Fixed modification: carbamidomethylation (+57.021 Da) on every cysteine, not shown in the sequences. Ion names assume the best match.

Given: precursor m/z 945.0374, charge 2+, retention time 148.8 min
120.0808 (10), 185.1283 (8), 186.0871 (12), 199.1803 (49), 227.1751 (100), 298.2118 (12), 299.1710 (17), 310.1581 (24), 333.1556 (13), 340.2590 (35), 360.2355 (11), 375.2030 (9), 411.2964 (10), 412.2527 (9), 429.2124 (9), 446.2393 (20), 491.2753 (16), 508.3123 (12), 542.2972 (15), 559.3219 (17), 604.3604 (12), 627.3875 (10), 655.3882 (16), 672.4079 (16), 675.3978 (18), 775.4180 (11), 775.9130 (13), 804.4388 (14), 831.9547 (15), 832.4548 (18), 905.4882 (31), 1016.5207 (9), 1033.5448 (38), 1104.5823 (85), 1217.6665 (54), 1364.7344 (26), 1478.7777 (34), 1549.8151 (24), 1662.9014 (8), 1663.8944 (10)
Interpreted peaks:
- y_3 +RGK, 360.24
- y_4 +M, 491.28
- y_5 +L, 604.36
- y_6 +A, 675.40
- y_7 +E, 804.44
- y_8 +T, 905.49
- y_9 +Q, 1033.54
- y_10 +A, 1104.58
- y_11 +L, 1217.67
- y_12 +F, 1364.73
- y_13 +N, 1478.78
- y_14 +A, 1549.82
- y_14²⁺, 775.42
- y_15 +L, 1662.90
- y_15²⁺, 831.95
- b_2 +IL, 227.18
- b_3 +L, 340.26
- b_4 +A, 411.30
- b_6 +NF, 672.41
- y_9-NH3, 1016.52
- b_5-NH3, 508.31
- a_2, 199.18
- int LA, 185.13
- int AN, 186.09
- int LLA, 298.21
- int LAN, 299.17
- int ANF, 333.16
- int NFL, 375.20
- int LLAN, 412.25
- int LANF, 446.24
- imm(F), 120.08
- y_14²⁺ 13C, 775.91
- y_15²⁺ 13C, 832.45
- y_15 13C, 1663.89
Candidate: ILLANFLAQTEALMRGK
Est. probability: 99%
Modified residues: none | Molecular formula: C85H145N23O23S | Precursor mass error: -0.1 ppm | Explained intensity: 90% | Cleavages seen: 13 of 16 | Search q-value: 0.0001 | Taxon: Homo sapiens | Residues whose order the peaks leave open: R15-K17

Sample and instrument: Derived from Homo sapiens. Sample conditions: material: brain; extract: sarkosyl-insoluble fraction; method: label-free LC-MS/MS, Q Exactive Plus. Protease used: trypsin. Fragmentation | HCD.